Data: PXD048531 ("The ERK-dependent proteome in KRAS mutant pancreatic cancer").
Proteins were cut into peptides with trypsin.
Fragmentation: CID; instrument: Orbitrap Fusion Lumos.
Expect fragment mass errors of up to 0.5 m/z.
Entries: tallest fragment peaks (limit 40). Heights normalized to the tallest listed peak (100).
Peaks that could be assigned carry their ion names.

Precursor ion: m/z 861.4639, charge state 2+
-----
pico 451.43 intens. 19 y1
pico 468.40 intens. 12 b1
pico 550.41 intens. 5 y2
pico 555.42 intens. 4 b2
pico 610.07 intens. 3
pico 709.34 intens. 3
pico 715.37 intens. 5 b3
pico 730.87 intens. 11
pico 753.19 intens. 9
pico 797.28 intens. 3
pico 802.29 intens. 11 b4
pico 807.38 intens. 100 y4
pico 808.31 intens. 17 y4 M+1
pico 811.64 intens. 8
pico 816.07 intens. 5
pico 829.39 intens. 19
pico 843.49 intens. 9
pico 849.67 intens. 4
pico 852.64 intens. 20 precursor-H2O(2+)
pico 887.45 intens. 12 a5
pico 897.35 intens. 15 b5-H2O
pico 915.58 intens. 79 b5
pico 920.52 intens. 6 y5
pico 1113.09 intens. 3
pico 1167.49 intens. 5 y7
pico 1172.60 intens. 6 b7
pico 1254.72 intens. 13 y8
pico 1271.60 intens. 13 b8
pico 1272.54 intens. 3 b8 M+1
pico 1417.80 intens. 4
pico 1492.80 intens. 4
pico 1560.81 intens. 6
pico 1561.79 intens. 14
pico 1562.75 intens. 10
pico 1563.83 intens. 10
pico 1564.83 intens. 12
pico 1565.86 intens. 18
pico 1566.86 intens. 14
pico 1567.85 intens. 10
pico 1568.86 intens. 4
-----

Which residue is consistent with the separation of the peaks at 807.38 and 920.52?
Here the gap is 113.14, a match for leucine or isoleucine (L/I) with its residue mass of 113.08.

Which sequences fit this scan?
[TMTpro]-YSC[Carbamidomethyl]SLPC[Carbamidomethyl]VK[TMTpro]
Match confidence: near certain, 99%